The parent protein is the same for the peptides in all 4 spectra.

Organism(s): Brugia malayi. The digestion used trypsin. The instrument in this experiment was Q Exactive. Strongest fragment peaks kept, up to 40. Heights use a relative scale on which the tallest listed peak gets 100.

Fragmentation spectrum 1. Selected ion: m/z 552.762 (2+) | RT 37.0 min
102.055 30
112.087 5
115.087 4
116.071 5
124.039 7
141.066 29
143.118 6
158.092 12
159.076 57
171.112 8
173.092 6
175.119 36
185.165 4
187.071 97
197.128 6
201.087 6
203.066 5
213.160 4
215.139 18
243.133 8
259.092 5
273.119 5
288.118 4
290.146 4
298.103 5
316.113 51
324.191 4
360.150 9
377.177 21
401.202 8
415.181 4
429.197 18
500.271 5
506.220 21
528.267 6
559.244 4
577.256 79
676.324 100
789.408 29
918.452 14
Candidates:
1. GEEIVAESDR (confidence 99%)
Peak identities: y6 = 676.324, b2 = 187.071, y5 = 577.256, a2 = 159.076, b3 = 316.113, y1 = 175.119, imm. E = 102.055, y7 = 789.408, y4 = 506.220, y3 = 377.177, b4 = 429.197, internal EI-CO = 215.139, y8 = 918.452, y1-NH3 = 158.092, y3-NH3 = 360.150, a4 = 401.202, internal VA = 171.112, internal EI = 243.133, b5 = 528.267, internal AE-CO = 173.092, internal AE = 201.087, internal VA-CO = 143.118, b3-H2O = 298.103, imm. R-NH3 = 112.087, y2-NH3 = 273.119, internal EE = 259.092, internal SD = 203.066, a5 = 500.271, y2 = 290.146, internal IV = 213.160, y5-H2O = 559.244, a3 = 288.118, internal IV-CO = 185.165

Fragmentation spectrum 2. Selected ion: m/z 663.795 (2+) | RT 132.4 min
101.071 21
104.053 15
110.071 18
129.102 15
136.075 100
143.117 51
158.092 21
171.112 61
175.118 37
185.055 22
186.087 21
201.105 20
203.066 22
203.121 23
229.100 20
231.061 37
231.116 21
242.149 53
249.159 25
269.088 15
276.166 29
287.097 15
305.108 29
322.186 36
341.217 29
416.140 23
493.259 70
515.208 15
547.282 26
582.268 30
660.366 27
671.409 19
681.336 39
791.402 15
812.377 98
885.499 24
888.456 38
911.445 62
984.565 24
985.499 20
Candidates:
1. DDGQVMVMEFR (confidence 99%)
Peak identities: y6 = 812.377, y7 = 911.445, y5 = 681.336, b2 = 231.061, y1 = 175.118, y2 = 322.186, y4 = 582.268, b4 = 416.140, a2 = 203.066, imm. Q = 101.071, y1-NH3 = 158.092, imm. M = 104.053, b5 = 515.208
Apparently also in the isolation window: IYGNTSTYTPPMLAAETR, charge 3, m/z 662.66; its peaks: y2 = 276.166, y5 = 547.282, y6 = 660.366, y7 = 791.402, y8 = 888.456

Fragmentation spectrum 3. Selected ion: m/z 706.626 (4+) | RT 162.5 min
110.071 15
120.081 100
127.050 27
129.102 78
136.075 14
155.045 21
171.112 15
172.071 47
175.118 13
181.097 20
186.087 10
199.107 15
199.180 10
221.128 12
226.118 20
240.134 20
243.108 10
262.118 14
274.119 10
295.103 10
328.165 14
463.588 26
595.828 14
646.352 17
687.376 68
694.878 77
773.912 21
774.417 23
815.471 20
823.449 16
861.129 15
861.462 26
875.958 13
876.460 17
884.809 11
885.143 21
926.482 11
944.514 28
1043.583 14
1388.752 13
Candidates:
1. GNANFNLKLTGFSAPTFVEKPQISSR (confidence 99%)
Peak identities: imm. F = 120.081, y12^2 = 694.878, y6 = 687.376, b2 = 172.071, y8 = 944.514, y23^3 M+1 = 861.462, y12^3 = 463.588, y14^2 M+1 = 774.417, y24^3 M+1 = 885.143, b2-NH3 = 155.045, y14^2 = 773.912, internal PQ = 226.118, internal PT-H2O = 181.097, y7 = 815.471, y16^2 M+1 = 876.460, y11^2 = 646.352, internal PT = 199.107, internal PT-CO = 171.112, y23^3 = 861.129, internal NF = 262.118, y9 = 1043.583, y10^2 = 595.828, y1 = 175.118, y12 = 1388.752, y16^2 = 875.958, y17^2 = 926.482, y24^3 = 884.809, b3 = 243.108, internal NA = 186.087

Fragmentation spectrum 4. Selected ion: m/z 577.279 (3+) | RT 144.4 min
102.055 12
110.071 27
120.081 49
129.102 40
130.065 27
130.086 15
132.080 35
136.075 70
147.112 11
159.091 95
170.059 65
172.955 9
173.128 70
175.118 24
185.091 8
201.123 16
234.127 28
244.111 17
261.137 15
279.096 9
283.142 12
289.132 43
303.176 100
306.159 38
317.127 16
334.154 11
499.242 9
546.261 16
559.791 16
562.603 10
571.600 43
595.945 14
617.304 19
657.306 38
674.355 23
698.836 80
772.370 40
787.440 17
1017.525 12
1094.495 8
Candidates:
1. WFYDTTELKQDQR (confidence 99%)
Peak identities: y2 = 303.176, imm. W = 159.091, y11^2 = 698.836, imm. Y = 136.075, imm. F = 120.081, p-NH3^3 = 571.600, y12^2 = 772.370, a2 = 306.159, y1 = 175.118, y5 = 674.355, y10^2 = 617.304, y6 = 787.440, y4 = 546.261, y9^2 = 559.791, imm. E = 102.055, y8 = 1017.525, b2 = 334.154, internal YD = 279.096

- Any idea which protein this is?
  BMA-DIM-1 (bma-dim-1, A0A0K0J5A2).

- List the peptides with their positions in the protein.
  WFYDTTELKQDQR (39-51), GNANFNLKLTGFSAPTFVEKPQISSR (92-117), DDGQVMVMEFR (118-128), GEEIVAESDR (142-151).

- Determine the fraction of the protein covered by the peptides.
  Residues covered: 60; residues in the protein: 321; coverage: 19%.